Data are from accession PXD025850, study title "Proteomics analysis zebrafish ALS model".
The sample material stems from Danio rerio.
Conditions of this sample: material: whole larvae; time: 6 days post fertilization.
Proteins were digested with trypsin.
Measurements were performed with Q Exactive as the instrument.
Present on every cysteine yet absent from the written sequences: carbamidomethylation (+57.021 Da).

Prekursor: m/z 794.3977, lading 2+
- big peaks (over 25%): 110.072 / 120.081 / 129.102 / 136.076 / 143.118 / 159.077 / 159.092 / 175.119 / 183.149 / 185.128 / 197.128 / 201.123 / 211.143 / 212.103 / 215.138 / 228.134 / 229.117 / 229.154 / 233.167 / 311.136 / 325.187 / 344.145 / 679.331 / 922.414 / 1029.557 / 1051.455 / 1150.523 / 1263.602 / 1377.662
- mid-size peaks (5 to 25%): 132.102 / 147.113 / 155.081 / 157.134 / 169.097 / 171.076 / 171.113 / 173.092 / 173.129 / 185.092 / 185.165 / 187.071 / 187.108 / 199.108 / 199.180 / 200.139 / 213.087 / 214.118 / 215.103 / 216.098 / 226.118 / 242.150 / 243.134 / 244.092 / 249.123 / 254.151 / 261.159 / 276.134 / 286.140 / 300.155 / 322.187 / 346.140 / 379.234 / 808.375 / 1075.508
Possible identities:
- IPNLVENEGYHFR - secure, 99%
Molecular formula: C72H106N20O21 | Calculated monoisotopic mass: 1586.7841 Da | Precursor mass error: -2.1 ppm | Share of listed intensity explained: 36% | Cleavages seen: 9 of 12 | Protein: Titin isoform X1 (ttn.1, A0AC58GHJ4) | Residues: 25123-25135 | Taxon: Danio rerio | Measured neutral mass: 1586.781 Da
Explained peaks:
y1	175.12
y2	322.19
y5	679.33
y6	808.38
y7	922.41
y8	1051.46
y9	1150.52
y10	1263.60
y11	1377.66
b2	211.14
b3	325.19
a2	183.15
H immonium	110.07
F immonium	120.08
Y immonium	136.08